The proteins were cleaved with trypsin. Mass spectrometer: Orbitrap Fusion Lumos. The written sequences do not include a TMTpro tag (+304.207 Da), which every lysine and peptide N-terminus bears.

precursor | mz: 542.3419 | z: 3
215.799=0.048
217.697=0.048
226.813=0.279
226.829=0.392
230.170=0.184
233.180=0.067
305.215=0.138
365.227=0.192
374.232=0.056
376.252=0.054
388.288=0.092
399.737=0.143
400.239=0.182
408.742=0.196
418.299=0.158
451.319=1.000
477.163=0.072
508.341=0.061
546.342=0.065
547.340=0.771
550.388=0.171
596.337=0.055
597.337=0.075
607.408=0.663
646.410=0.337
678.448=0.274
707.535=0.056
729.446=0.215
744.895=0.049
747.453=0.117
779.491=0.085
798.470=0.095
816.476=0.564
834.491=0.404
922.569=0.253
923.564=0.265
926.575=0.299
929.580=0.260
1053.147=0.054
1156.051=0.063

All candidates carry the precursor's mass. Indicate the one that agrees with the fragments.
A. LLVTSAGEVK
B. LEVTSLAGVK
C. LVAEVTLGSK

B
b and y ion matches: 3 for A, 9 for B and 2 for C.

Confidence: firm
What each peak is: 305.215 = whole tag, 418.299 = b1+, 451.319 = y1+, 547.340 = b2+, 550.388 = y2+, 607.408 = y3+, 646.410 = b3+, 678.448 = y4+, 729.446 = b4-H2O+, 747.453 = b4+, 816.476 = b5-H2O+, 834.491 = b5+